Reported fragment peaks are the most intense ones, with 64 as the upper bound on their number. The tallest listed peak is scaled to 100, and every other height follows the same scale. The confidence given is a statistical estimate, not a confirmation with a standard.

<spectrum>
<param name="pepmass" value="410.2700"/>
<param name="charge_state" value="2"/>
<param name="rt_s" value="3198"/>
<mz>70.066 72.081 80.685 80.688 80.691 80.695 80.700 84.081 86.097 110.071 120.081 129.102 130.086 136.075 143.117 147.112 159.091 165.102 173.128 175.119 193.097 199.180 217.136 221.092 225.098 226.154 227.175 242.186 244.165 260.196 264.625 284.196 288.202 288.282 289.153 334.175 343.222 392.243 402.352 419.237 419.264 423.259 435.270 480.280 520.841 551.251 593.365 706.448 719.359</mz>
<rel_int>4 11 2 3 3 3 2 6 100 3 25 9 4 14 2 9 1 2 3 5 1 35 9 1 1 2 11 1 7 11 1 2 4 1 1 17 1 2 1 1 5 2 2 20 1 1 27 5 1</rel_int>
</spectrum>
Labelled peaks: {"84.081": "imm. K-NH3", "86.097": "imm. L/I", "129.102": "y1-H2O", "130.086": "y1-NH3", "136.075": "imm. Y", "147.112": "y1", "193.097": "int GY-CO", "199.180": "a2", "221.092": "int GY", "227.175": "b2", "242.186": "y2-H2O", "260.196": "y2", "284.196": "int LIG", "334.175": "int IGY", "423.259": "y3", "480.280": "y4", "593.365": "y5", "706.448": "y6"}
ID: LLIGYLK
Probability: 99%
PTMs: none; Error: -1.4 ppm; Share of listed intensity explained: 71%; Backbone bonds with an ion: 6 of 6; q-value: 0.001; Source protein: Large ribosomal subunit protein eL6 (A0A5K4FBP0); Protein positions: 1409-1415

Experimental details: Sampled organism(s): Schistosoma mansoni. Sample details: material: esophageal fragment of adult worm; time: adult, 45 days after mouse infection. For digestion, trypsin was used. MS used: Q Exactive HF.